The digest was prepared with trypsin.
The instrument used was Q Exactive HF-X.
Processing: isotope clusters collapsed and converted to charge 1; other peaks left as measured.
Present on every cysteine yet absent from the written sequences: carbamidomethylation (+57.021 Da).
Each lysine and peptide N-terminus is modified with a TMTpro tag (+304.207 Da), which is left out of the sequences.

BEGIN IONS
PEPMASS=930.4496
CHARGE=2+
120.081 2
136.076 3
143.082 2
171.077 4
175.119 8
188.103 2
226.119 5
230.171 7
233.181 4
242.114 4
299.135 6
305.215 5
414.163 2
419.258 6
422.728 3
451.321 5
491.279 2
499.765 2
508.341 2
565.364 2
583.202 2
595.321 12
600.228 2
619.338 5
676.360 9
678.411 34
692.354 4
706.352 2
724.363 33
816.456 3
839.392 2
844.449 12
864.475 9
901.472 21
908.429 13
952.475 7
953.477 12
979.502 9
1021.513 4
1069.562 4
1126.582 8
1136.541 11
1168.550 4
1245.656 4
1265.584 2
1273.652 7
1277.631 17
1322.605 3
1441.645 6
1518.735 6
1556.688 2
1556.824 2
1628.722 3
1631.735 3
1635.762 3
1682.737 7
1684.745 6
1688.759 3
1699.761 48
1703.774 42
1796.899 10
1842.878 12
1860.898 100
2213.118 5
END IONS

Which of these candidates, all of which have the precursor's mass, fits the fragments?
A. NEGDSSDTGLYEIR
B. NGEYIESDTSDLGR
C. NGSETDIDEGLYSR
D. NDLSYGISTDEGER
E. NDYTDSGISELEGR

Candidate C. Series b and y, matched ions: 3 for A, 3 for B, 14 for C, 3 for D and 3 for E.

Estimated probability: 0.99
Assignments:
- Y immonium, 136.076
- y1, 175.119
- cleaved tag, 305.215
- b1, 419.258
- y5, 595.321
- b4, 692.354
- y6-H2O, 706.352
- y6, 724.363
- y7, 839.392
- b6, 908.429
- y8, 952.475
- b7, 1021.513
- b8, 1136.541
- y10, 1168.550
- b9, 1265.584
- b10, 1322.605
- y13, 1441.645